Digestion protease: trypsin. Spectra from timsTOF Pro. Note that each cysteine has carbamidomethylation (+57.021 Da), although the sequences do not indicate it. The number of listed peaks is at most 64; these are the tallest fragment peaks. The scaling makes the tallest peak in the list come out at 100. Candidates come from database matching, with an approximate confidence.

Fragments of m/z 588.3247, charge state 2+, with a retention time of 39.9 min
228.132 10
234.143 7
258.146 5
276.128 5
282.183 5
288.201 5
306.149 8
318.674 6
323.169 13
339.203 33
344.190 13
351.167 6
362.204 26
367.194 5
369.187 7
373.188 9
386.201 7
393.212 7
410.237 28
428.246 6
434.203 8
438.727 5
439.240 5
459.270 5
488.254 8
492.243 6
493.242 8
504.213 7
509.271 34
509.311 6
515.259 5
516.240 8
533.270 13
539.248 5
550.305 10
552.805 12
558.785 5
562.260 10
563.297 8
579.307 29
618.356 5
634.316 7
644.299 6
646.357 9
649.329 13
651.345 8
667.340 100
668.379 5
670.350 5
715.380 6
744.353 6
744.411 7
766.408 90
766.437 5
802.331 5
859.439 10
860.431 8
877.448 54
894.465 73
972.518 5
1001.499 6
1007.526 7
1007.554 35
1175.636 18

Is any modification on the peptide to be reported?
None to report.

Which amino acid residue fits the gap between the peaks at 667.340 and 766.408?
The spacing of 99.068 matches valine (V), whose residue mass is 99.068.

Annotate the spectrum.
234.143: y2
362.204: y3
509.271: y4
667.340: y6
766.408: y7
894.465: y8
1007.554: y9
552.805: y10++
282.183: b3
410.237: b4
509.311: b5
344.190: y3-H2O
492.243: y4-NH3
649.329: y6-H2O
877.448: y8-NH3
438.727: y8-H2O++
393.212: b4-NH3
579.307: b6-NH3
1175.636: precursor
228.132: QV internal
258.146: VSA internal
339.203: PLQ internal
386.201: QVSA internal
428.246: LQVS internal
434.203: SAFQ internal

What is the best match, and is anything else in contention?
APLQVSAFQSK
Estimated probability: 99%

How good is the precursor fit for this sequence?
From the calculated m/z, 588.3246, an error of +0.2 ppm follows.

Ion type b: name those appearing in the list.
b3, b4 and b5.